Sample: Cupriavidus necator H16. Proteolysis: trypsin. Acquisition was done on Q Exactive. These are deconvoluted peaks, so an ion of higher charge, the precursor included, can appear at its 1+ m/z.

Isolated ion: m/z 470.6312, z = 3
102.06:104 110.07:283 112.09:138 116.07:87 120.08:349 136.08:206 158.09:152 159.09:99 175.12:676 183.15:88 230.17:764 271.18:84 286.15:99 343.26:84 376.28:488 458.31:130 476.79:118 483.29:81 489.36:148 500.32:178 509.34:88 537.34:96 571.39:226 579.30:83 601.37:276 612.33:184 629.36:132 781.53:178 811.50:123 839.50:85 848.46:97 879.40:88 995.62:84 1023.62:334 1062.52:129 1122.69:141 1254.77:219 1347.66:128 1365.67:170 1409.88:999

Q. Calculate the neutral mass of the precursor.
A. 1408.872 Da, found by subtracting 1.00728 from the m/z and multiplying the difference by 3.

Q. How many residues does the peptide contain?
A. Residue count: 10.

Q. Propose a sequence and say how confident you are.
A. [+229.1629]-NREPILAVLR 99%

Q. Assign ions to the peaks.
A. y1 = 175.12; y4 = 458.31; y5 = 571.39; y7 = 781.53; b2 = 500.32; b3 = 629.36; b5 = 839.50; b6(2+) = 476.79; b7 = 1023.62; b8 = 1122.69; y1-NH3 = 158.09; y2-NH3 = 271.18; b2-NH3 = 483.29; b3-NH3 = 612.33; a3 = 601.37; a5 = 811.50; a7 = 995.62; prec = 1409.88; imm. E = 102.06; imm. R-NH3 = 112.09; intact tag = 230.17

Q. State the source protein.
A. DUF938 domain-containing protein (H16_B2396, Q0JYJ6), residues 20 to 29.

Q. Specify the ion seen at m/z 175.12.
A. The peak at m/z 175.12 is the ion y1, which here means the last residue (R), charge 1+.

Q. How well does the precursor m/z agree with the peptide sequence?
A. The calculated value is m/z 470.6312, and the resulting error is 0.0 ppm.

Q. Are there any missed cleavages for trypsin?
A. The chain stayed uncut after R2, which makes 1.